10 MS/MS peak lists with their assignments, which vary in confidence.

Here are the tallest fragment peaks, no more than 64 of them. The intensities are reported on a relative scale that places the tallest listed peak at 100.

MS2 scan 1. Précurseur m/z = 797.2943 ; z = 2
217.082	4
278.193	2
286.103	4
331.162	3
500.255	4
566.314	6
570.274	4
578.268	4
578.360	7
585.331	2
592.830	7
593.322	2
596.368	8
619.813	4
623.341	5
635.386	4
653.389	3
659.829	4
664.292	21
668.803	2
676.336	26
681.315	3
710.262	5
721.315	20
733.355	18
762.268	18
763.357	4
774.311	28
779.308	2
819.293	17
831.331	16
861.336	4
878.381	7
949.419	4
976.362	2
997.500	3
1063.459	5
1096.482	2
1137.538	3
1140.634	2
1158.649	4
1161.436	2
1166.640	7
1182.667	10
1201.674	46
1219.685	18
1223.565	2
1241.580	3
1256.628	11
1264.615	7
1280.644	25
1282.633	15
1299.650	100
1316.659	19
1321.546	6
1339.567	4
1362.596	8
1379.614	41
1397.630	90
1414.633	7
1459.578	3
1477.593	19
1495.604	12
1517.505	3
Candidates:
* DTSENADGQS(+79.97)DENK(+4.03): very likely, 90%
Peak labels: y7+ (861.336), y8+ (976.362), y10+ (1161.436), b2+ (217.082), y5-H3PO4+ (578.268), y7-H3PO4+ (763.357), y8-H3PO4+ (878.381), y9-H3PO4+ (949.419), y10-H3PO4+ (1063.459), b3-H2O+ (286.103)

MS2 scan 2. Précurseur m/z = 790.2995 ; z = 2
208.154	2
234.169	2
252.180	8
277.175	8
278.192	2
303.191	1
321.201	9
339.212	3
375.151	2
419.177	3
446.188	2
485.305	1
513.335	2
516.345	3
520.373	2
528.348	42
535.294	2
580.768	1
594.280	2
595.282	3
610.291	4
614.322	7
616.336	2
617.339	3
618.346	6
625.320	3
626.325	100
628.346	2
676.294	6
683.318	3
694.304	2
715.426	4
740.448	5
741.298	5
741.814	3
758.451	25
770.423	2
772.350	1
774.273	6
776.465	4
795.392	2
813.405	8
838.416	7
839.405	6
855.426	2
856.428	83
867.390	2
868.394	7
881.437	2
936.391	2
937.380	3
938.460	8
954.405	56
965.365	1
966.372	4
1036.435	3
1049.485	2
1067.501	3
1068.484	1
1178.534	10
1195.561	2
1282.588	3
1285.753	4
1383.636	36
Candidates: unassigned

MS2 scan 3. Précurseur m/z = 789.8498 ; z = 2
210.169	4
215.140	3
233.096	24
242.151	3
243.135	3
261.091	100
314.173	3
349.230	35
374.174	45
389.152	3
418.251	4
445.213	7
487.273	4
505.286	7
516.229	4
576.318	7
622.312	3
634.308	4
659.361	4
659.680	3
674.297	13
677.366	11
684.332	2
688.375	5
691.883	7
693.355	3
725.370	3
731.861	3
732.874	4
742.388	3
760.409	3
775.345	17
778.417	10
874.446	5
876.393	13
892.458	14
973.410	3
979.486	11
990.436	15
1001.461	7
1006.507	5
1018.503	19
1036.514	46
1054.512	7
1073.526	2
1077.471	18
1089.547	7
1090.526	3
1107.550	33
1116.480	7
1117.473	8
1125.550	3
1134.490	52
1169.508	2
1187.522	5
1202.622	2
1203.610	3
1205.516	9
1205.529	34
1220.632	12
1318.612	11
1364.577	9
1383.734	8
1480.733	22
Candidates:
* MELAGSNTTASS(+79.97)PAR(+6.02): near certain, 99%
Peak labels: y3+ (349.230), y4+ (516.229), y6+ (674.297), y7+ (775.345), y8+ (876.393), y9+ (990.436), y10+ (1077.471), y11+ (1134.490), y12+ (1205.529), y13+ (1318.612), b2+ (261.091), b3+ (374.174), b4+ (445.213), y4-H3PO4+ (418.251), y5-H3PO4+ (505.286), y6-H3PO4+ (576.318), y7-H3PO4+ (677.366), y8-H3PO4+ (778.417), y9-H3PO4+ (892.458), y9-NH3+ (973.410), y10-H3PO4+ (979.486), y11-H3PO4+ (1036.514), y11-H2O+ (1116.480), y11-NH3+ (1117.473), y12-H3PO4+ (1107.550), y12-H2O+ (1187.522), y13-H3PO4+ (1220.632), a2+ (233.096), EL-CO internal (215.140), LAG internal (242.151), EL internal (243.135), ELA internal (314.173)

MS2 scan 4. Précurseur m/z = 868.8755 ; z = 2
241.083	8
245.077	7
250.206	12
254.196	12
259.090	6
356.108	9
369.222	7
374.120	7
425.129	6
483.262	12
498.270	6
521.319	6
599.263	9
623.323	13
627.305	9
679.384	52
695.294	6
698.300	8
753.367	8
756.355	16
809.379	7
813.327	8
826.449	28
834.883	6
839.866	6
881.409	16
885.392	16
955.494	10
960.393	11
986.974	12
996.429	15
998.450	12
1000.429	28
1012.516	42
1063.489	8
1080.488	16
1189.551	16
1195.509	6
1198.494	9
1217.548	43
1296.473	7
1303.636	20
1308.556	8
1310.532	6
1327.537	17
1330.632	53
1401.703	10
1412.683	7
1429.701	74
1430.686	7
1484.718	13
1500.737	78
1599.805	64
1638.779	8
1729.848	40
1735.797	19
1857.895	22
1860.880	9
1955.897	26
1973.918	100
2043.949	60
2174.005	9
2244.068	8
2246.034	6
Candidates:
* VDDDS(+79.97)LGEFPVTNSR(+6.02): very likely, 90%
Peak labels: y4+ (483.262), y6+ (679.384), y7+ (826.449), y8+ (955.494), y9+ (1012.516), b8-H3PO4+ (813.327), b9-H3PO4+ (960.393)

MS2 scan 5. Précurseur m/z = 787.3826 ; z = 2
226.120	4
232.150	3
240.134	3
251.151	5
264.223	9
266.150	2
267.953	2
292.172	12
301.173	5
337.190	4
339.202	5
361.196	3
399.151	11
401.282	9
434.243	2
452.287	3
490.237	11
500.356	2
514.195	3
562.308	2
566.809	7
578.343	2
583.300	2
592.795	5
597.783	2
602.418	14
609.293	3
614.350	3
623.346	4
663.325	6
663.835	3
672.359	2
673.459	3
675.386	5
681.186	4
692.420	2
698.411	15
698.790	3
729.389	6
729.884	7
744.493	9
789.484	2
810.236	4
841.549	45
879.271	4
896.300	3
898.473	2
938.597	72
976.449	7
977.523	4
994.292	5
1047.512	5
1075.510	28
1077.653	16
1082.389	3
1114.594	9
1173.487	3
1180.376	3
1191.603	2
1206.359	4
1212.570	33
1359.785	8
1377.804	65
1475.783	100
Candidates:
* S(+79.97)R(+6.02)S(+79.97)PLGFYVHLK(+4.03): near certain, 99%
Peak labels: y2+ (264.223), y3+ (401.282), y4+ (500.356), b9+ (1173.487), b2-H3PO4+ (232.150), b3-H3PO4+ (399.151), b5-H3PO4+ (609.293), b8-H3PO4+ (976.449), b9-H3PO4+ (1075.510), b10-H3PO4+ (1212.570), b11-H3PO4++ (663.325)

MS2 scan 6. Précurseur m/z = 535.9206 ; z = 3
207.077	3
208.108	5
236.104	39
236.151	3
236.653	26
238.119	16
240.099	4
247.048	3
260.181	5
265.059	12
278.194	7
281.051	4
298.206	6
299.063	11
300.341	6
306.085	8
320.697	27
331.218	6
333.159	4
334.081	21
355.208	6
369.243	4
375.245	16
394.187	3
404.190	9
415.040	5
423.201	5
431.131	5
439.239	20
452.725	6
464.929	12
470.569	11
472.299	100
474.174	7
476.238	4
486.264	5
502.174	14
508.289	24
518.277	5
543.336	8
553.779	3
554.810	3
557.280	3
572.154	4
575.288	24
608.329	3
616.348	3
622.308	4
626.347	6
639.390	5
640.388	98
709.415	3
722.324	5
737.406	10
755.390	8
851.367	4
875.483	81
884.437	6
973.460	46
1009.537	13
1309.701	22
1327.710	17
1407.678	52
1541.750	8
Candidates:
* R(+6.02)PAEDM(+15.99)EEEQAFK(+4.03): very likely, 90%
Peak labels: y2+ (298.206), y3+ (369.243), y5+ (626.347), y6+ (755.390), y7+ (884.437), b2+ (260.181), b3+ (331.218), b5+ (575.288), b6+ (722.324), b7+ (851.367), y5-H2O+ (608.329), b5-H2O+ (557.280)

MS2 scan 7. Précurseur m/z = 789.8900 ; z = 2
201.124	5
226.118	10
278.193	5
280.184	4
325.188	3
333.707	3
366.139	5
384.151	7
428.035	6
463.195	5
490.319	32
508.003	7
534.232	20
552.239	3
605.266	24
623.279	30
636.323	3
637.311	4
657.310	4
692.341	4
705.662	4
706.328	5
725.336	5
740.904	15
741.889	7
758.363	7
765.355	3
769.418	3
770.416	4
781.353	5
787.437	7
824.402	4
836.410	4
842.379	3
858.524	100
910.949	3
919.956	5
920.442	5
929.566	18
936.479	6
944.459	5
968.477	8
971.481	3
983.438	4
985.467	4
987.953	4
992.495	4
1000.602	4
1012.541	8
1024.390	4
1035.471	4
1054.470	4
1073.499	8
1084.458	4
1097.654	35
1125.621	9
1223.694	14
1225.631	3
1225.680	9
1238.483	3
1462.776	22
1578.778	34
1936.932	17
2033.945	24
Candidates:
* EGAGS(+79.97)PAAPGTLPLEK(+4.03): very likely, 90%
Peak labels: y2+ (280.184), y4+ (490.319), y8+ (858.524), y9+ (929.566), y10+ (1000.602), y11+ (1097.654), y13-H3PO4+ (1223.694), b5-H3PO4+ (384.151), b7-H3PO4+ (552.239), b8-H3PO4+ (623.279), parent-H3PO4++ (740.904), parent+ (1578.778), APG internal (226.118)

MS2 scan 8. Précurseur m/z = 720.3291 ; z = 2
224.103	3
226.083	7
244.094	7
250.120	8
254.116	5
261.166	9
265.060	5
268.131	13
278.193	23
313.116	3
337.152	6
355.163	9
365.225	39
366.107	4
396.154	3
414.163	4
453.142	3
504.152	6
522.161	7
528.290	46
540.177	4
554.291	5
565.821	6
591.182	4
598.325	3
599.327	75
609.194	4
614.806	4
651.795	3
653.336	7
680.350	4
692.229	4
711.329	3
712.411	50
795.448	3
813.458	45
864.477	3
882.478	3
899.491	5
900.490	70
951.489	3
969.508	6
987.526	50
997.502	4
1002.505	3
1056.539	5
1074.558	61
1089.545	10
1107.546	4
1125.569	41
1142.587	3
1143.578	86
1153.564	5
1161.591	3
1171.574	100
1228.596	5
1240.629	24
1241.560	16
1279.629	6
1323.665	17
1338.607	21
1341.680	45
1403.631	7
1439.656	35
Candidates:
* TPS(+79.97)SSSTLAYSPR(+6.02): near certain, 98%
Peak labels: y2+ (278.193), y3+ (365.225), y4+ (528.290), y5+ (599.327), y6+ (712.411), y7+ (813.458), y8+ (900.490), y9+ (987.526), y10+ (1074.558), y11+ (1241.560), y12+ (1338.607), b3+ (366.107), b4+ (453.142), b5+ (540.177), y2-NH3+ (261.166), y7-H2O+ (795.448), y8-H2O+ (882.478), y9-H2O+ (969.508), y10-H2O+ (1056.539), y11-H3PO4+ (1143.578), y12-H3PO4+ (1240.629), b3-H3PO4+ (268.131), b4-H3PO4+ (355.163), b5-H2O+ (522.161), b6-H2O+ (609.194), parent-H2O++ (711.329), parent+ (1439.656), PS(+79.97) internal (265.060)

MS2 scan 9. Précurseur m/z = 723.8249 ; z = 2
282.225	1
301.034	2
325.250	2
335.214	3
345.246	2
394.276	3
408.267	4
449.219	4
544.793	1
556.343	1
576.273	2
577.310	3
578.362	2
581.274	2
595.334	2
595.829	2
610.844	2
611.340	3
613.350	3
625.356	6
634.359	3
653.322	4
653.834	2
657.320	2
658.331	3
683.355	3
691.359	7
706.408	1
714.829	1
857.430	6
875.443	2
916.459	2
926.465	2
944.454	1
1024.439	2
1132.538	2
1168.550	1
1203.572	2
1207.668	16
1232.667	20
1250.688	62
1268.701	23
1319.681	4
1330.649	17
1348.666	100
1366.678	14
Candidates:
* R(+6.02)R(+6.02)S(+79.97)PS(+79.97)PYYSR(+6.02): very likely, 85%
* R(+6.02)R(+6.02)S(+79.97)PSPYYS(+79.97)R(+6.02): long shot, 5%
The fragments leave the site open.
Peak labels (top candidate): y5+ (691.359), b2+ (325.250), y7-H3PO4+ (857.430), y8-H3PO4+ (1024.439), b3-H3PO4+ (394.276), b5-H3PO4+ (658.331), b9-H3PO4+ (1168.550), parent-H2O++ (714.829)

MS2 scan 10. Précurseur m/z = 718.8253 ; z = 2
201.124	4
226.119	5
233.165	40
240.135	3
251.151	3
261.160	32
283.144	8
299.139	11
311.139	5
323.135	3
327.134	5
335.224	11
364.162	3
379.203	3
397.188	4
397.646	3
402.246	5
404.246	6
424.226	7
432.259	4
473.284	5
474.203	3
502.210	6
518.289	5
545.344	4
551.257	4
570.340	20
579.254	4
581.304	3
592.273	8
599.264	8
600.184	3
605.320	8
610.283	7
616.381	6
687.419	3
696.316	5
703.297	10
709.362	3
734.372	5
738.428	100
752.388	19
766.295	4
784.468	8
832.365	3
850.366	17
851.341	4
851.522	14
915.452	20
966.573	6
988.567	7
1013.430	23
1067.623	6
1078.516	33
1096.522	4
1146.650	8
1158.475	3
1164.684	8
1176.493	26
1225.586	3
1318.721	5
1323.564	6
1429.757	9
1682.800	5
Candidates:
* IFYYFSNS(+79.97)PSK(+4.03): near certain, 98%
Peak labels: y3+ (335.224), y6+ (703.297), y7+ (850.366), y8+ (1013.430), y9+ (1176.493), y10+ (1323.564), b2+ (261.160), b3+ (424.226), y4-H3PO4+ (404.246), y5-H3PO4+ (518.289), y6-H3PO4+ (605.320), y7-H3PO4+ (752.388), y8-H3PO4+ (915.452), y9-H3PO4+ (1078.516), y9-H2O+ (1158.475), y10-H3PO4+ (1225.586), a2+ (233.165), FY-CO internal (283.144), YY-CO internal (299.139), FY internal (311.139), YY internal (327.134), FYY internal (474.203)

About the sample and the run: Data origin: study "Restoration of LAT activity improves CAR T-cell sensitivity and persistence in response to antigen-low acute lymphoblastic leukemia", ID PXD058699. Sample: Homo sapiens. The study asks why CD22BBz CAR T-cells respond poorly to antigen-low leukemia, using SILAC phosphoproteomics. CD22BBz CAR Jurkat cells were co-incubated for 15 minutes with NALM6 cells expressing wild-type or low CD22. Heavy and light CAR-Jurkat cells were mixed per replicate, with label-flip in two of four replicates. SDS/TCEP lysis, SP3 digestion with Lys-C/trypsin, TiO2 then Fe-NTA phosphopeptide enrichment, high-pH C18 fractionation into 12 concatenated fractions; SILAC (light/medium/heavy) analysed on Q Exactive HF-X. enzyme=trypsin. Acquisition instrument: Q Exactive HF-X. Fragments with a clear isotope pattern were recalculated as singly charged ions.